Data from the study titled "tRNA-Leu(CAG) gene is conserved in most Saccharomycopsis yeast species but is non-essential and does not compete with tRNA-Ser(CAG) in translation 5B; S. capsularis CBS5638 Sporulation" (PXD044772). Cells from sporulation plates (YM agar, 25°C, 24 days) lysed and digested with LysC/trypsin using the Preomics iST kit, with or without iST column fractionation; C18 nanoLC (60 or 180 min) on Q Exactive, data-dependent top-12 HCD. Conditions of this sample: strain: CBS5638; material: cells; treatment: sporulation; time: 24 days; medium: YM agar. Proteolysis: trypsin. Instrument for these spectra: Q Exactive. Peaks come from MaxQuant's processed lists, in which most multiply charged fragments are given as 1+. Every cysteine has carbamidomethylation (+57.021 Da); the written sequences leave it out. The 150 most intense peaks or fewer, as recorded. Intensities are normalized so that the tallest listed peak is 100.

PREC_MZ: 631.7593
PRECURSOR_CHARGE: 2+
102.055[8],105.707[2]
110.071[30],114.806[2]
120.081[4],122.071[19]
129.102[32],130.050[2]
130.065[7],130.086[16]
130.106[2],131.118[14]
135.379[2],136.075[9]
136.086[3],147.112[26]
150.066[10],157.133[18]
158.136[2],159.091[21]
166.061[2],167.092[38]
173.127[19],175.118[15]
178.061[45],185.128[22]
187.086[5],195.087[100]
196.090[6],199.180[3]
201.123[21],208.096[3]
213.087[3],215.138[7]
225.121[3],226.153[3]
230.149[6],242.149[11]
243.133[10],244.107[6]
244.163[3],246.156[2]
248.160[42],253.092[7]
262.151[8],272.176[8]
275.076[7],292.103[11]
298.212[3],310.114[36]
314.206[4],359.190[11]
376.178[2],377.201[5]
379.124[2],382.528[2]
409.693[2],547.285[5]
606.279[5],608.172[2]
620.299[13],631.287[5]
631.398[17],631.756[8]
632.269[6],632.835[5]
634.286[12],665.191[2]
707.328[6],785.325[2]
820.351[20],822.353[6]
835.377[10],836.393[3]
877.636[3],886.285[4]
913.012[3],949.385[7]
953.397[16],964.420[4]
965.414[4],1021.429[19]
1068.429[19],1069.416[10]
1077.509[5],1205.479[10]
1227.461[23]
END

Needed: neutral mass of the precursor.
That works out to 1261.504 Da: (m/z − 1.00728) × 2.

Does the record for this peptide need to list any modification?
Nope.

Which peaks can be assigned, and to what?
147.112	y1 +K
248.160	y2 +T
377.201	y3 +E
620.299	y5 +GW
822.353	y7 +SD
953.397	y8 +M
1068.429	y9 +D
1205.479	y10 +H
195.087	b2 +GH
310.114	b3 +D
129.102	y1-H2O
130.086	y1-NH3
230.149	y2-H2O
359.190	y3-H2O
292.103	b3-H2O
167.092	a2
631.756	parent^2
244.107	internal GW
253.092	internal HD
102.055	immonium E
110.071	immonium H
159.091	immonium W
196.090	b2 M+1

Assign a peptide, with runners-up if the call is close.
1. GHDMSDGWETK (confident, 99%)

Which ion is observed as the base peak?
Assignment for m/z 195.087: b2, i.e. the first 2 residues (GH), charge 1+.